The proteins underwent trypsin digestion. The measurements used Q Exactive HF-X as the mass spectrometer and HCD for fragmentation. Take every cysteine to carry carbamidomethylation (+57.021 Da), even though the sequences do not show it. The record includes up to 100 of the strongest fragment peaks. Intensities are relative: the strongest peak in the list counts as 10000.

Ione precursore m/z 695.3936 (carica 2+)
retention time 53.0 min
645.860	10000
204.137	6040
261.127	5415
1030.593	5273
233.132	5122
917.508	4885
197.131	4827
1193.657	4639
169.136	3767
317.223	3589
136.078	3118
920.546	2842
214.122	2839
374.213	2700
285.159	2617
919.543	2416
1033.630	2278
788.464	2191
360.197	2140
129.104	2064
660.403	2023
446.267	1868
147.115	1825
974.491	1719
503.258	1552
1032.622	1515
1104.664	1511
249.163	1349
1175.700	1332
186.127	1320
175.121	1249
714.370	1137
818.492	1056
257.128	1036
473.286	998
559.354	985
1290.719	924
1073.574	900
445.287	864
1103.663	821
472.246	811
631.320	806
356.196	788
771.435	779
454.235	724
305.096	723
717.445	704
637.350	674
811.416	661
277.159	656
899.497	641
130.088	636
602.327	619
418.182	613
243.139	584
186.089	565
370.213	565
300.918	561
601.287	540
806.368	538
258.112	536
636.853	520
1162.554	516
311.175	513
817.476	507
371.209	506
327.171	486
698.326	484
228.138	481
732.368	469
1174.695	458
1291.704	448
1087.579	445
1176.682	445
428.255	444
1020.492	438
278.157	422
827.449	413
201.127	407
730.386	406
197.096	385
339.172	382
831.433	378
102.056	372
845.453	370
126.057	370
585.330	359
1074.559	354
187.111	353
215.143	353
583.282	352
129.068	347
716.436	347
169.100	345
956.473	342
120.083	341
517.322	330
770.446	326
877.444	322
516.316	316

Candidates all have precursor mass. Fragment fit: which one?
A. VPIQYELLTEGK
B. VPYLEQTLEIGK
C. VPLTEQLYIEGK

Option: B; peptide: VPYLEQTLEIGK. b and y ions matched: 8 for A, 17 for B and 7 for C.

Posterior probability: 0.99
Matched peaks: imm E 102.056, y1-H2O 129.104, y1-NH3 130.088, imm Y 136.078, y1 147.115, a2 169.136, y2-H2O 186.127, y2-NH3 187.111, b2 197.131, y2 204.137, internal TL 215.143, internal PY-CO 233.132, internal LE 243.139, internal YL-CO 249.163, internal PY 261.127, internal YL 277.159, y3 317.223, b3 360.197, internal PYL 374.213, y4-H2O 428.255, a4 445.287, y4 446.267, b4 473.286, internal PYLE 503.258, y5 559.354, b5 602.327, internal PYLEQ 631.320, y11-H2O++ 636.853, y11-NH3++ 637.350, y11++ 645.860, y6 660.403, b6 730.386, internal PYLEQT 732.368, y7-H2O 770.446, y7-NH3 771.435, y7 788.464, b7 831.433, y8-H2O 899.497, y8 917.508, y9 1030.593, b9 1073.574, y10 1193.657, y11 1290.719
Looks chimeric with: GAEITISAEGADEK (2+, m/z 695.85): b2 129.068, b3 258.112, b5 472.246, b6 585.330, y8 806.368